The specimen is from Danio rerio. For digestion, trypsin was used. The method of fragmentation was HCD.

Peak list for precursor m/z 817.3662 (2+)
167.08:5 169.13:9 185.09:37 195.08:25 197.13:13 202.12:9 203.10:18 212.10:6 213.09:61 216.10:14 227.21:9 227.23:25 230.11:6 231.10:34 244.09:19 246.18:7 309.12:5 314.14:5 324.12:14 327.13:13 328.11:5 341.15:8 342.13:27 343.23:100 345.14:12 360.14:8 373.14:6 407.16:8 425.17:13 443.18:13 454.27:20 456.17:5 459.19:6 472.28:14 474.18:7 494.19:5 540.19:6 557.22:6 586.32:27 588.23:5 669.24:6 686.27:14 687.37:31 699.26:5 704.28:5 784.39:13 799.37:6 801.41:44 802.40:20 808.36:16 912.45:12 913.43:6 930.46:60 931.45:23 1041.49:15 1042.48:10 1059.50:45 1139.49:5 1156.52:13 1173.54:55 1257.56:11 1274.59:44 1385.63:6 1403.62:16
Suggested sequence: Q[Deamidated]TETNEENTNEPVK
Chance of being right: 0.99
Monoisotopic mass: 1632.7115 Da
Error: +3.9 ppm
Intensity explained: 77%
Bond coverage: 11 of 13
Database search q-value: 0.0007
Neutral mass: 1632.718 Da
Residues the ladder does not order: Q1-T2, V13-K14
Ions assigned: 246.18 = y2, 343.23 = y3, 472.28 = y4, 586.32 = y5, 687.37 = y6, 801.41 = y7, 930.46 = y8, 1059.50 = y9, 1173.54 = y10, 1274.59 = y11, 1403.62 = y12, 231.10 = b2, 360.14 = b3, 704.28 = b6, 454.27 = y4-H2O, 784.39 = y7-NH3, 912.45 = y8-H2O, 913.43 = y8-NH3, 1041.49 = y9-H2O, 1042.48 = y9-NH3, 1156.52 = y10-NH3, 1257.56 = y11-NH3, 1385.63 = y12-H2O, 213.09 = b2-H2O, 342.13 = b3-H2O, 443.18 = b4-H2O, 557.22 = b5-H2O, 686.27 = b6-H2O, 203.10 = a2, 808.36 = p-H2O++, 169.13 = internal PV-CO, 197.13 = internal PV, 216.10 = internal TN, 244.09 = internal NE, 327.13 = internal ETN-H2O, 341.15 = internal NEP, 345.14 = internal ETN, 373.14 = internal NEE, 459.19 = internal ENTN, 474.18 = internal ETNE